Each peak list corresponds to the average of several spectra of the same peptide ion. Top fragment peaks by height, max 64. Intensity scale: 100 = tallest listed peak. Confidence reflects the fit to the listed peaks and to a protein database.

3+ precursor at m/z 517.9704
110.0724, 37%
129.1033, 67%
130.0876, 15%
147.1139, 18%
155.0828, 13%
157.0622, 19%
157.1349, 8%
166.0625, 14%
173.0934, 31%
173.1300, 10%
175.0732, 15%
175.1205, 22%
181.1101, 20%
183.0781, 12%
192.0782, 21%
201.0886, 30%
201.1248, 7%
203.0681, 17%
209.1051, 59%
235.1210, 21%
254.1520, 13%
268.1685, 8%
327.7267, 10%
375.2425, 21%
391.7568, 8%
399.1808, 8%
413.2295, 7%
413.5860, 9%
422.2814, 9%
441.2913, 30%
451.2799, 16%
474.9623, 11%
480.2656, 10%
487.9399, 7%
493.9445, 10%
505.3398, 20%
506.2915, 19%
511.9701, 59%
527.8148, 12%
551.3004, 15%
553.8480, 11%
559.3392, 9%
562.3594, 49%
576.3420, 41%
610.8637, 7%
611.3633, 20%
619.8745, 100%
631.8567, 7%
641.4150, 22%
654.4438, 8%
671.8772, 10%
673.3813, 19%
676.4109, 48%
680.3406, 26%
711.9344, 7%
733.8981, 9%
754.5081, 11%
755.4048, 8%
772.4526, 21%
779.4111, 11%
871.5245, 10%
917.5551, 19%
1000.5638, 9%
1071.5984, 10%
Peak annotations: y1 +R at 175.1205, y5 at 654.4438, y5++ at 327.7267, y6++ +Q at 391.7568, y7++ +V at 441.2913, y8++ +K at 505.3398, y9++ +N at 562.3594, y10++ +D at 619.8745, y10+++ at 413.5860, y11++ +I at 676.4109, y11+++ at 451.2799, y12++ +A at 711.9344, y12+++ at 474.9623, b2 +EA at 201.0886, y9-NH3++ at 553.8480, y10-H2O++ at 610.8637, b2-H2O at 183.0781, a2 at 173.0934, p-H2O+++ at 511.9701
Best hit: EAIDNKVQPLIRR
Assignment confidence: 99%
Monoisotopic mass: 1550.8893 Da | Intensity explained: 39% | Backbone bonds with an ion: 9 of 12 | Protein: ECF RNA polymerase sigma-E factor (rpoE, P0AGB6)

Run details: Species of origin: Escherichia coli. Fragmented using HCD.